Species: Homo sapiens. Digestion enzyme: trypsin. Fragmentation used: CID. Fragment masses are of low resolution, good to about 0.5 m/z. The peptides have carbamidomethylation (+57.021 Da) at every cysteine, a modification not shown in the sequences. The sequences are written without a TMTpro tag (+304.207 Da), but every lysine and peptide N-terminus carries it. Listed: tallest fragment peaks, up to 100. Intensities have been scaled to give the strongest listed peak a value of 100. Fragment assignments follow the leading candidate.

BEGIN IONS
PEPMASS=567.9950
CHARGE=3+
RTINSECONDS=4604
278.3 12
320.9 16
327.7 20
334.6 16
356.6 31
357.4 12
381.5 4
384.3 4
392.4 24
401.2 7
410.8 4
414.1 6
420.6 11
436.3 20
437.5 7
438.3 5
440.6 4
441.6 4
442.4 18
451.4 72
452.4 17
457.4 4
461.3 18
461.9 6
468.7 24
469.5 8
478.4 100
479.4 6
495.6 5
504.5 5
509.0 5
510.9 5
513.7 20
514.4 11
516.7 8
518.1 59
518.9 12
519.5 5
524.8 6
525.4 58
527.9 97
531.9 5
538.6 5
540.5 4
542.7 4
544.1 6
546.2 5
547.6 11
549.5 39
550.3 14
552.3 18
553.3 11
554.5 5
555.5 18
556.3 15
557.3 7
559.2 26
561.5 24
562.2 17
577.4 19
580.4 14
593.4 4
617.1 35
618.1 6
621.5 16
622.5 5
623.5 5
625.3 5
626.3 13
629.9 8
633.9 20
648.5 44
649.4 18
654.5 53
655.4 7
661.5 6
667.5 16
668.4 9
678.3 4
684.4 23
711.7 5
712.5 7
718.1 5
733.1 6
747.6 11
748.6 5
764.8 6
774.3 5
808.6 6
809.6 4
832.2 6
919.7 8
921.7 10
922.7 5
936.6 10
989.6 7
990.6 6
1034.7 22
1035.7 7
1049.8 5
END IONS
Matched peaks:
y3 +FNR	436.3
y4 +L	549.5
y5 +V	648.5
y6 +V	747.6
y8 +GD	919.7
y9 +D	1034.7
y9(2+)	518.1
b1 +H	442.4
b2 +L	555.5
b2(2+)	278.3
b4(2+) +ID	392.4
b6(2+) +GD	478.4
b7(2+) +V	527.9
b8(2+) +V	577.4
b9(2+) +L	633.9
p-H2O(3+)	562.2
y3 isotope	437.5
y5 isotope	649.4
y6 isotope	748.6
y9 isotope	1035.7
Assignment: HLIDGDVVLFNR [secure, 99%]
Modifications: only the fixed ones
Elemental formula: C71[13C]7H125N19[15N]2O21
Theoretical neutral mass: 1700.9534 Da
Precursor error: +5.7 ppm
Species: Homo sapiens
Neutral mass: 1700.963 Da
Order not shown by the fragments: G5-D6, F10-R12